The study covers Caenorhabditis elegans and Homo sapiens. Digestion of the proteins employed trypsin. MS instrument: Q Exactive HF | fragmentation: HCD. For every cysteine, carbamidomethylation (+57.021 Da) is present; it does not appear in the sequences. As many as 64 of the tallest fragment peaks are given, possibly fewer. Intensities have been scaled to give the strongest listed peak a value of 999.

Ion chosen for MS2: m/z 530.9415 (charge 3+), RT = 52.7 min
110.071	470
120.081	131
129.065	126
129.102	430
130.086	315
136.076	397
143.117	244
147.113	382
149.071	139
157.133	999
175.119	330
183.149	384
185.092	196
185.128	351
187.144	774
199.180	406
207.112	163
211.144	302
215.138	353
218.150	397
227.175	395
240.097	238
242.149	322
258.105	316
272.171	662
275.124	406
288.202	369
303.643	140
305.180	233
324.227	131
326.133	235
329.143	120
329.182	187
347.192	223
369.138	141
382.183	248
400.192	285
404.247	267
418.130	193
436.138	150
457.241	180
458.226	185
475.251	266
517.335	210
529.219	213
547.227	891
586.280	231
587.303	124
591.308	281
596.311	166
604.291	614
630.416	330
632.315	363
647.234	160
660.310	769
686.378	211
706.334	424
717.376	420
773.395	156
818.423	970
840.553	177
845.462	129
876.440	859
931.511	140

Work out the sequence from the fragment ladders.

With m/z 530.9415 and charge 3+, the precursor has a neutral mass of 1589.803 Da.

The y-ion series, read from the C-terminus, with a start of 19.018 (water plus a proton):
y1 147.113: +128.095 = K
y2 218.150: +71.037 = A
y3 347.192: +129.042 = E
y4 475.251: +128.059 = Q
y5 604.291: +129.040 = E
y6 717.376: +113.085 = L/I
y7 818.423: +101.047 = T
y8 931.511: +113.088 = L/I
Taking the last y ion from MH+ leaves 659.30 = an unread stretch

Series: b; read from: N-terminus; start: a proton (1.007):
b(n) 400.192: +399.185 = an unread stretch
b(n) 547.227: +147.035 = M(+15.99)
b(n) 660.310: +113.083 = L/I
b(n) 773.395: +113.085 = L/I

That gives [399.185 Da]M(ox)LLTLEQEAK; these steps do not settle the rest. Leu and Ile weigh the same, so both are written L.

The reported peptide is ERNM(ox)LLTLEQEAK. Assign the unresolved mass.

399.185 = ERN (calculated 399.187)
Total: 1589.808 Da calculated, 1589.803 Da from the precursor.

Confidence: very strong, 99%
Peak labels: {"129.102": "y(1)-H2O+", "130.086": "y(1)-NH3+", "147.113": "y(1)+", "218.150": "y(2)+", "329.143": "int QEA", "329.182": "y(3)-H2O+", "347.192": "y(3)+", "382.183": "b(3)-H2O+", "400.192": "b(3)+", "457.241": "y(4)-H2O+", "458.226": "y(4)-NH3+", "475.251": "y(4)+", "529.219": "b(4)-H2O+", "547.227": "b(4)+", "586.280": "y(5)-H2O+", "596.311": "y(10)++", "604.291": "y(5)+", "632.315": "a(5)+", "660.310": "b(5)+", "717.376": "y(6)+", "773.395": "b(6)+", "818.423": "y(7)+", "931.511": "y(8)+"}